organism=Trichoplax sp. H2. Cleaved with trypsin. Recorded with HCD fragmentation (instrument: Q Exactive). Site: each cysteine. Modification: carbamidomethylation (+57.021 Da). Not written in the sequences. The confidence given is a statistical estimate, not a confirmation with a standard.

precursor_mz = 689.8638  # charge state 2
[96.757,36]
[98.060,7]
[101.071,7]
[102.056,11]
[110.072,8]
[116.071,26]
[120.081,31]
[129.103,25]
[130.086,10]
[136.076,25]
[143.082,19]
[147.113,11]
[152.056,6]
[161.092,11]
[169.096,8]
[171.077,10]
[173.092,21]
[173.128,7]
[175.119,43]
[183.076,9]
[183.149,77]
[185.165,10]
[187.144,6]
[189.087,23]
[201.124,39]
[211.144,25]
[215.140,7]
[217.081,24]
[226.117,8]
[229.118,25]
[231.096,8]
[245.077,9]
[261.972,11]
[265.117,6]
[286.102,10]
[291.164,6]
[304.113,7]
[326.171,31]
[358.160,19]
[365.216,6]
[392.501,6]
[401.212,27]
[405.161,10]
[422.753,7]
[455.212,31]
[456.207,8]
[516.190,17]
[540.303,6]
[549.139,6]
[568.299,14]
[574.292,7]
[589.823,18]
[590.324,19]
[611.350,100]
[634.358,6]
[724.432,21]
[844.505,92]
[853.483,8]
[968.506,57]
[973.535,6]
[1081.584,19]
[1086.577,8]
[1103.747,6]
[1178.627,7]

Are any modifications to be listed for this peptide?
No, there is none to report.

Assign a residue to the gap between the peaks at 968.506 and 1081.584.
The step is 113.078; leucine or isoleucine (L/I) has residue mass 113.084 and matches it.

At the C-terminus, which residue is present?
R, that is, arginine.

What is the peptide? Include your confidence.
EAPIDELPLPER (prob. 99%)

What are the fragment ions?
| m/z | ion |
|---|---|
| 611.350 | y5 |
| 968.506 | y8 |
| 175.119 | y1 |
| 455.212 | int. PIDE |
| 326.171 | int. PID |
| 401.212 | y3 |
| 173.092 | a2 |
| 724.432 | y6 |
| 1081.584 | y9 |
| 358.160 | int. IDE |
| 590.324 | y10^2+ isotope |
| 589.823 | y10^2+ |
| 568.299 | int. PIDEL |
| 102.056 | a1 |
| 183.076 | b2-H2O |
| 853.483 | y7 |
| 1178.627 | y10 |

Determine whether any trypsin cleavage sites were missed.
No.

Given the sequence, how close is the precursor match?
The expected m/z is 689.8643, making the error -0.7 ppm.

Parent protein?
Tetratricopeptide repeat protein 39C (TRIADDRAFT_38365, B3S9Y3, Trichoplax adhaerens), residues 78 to 89.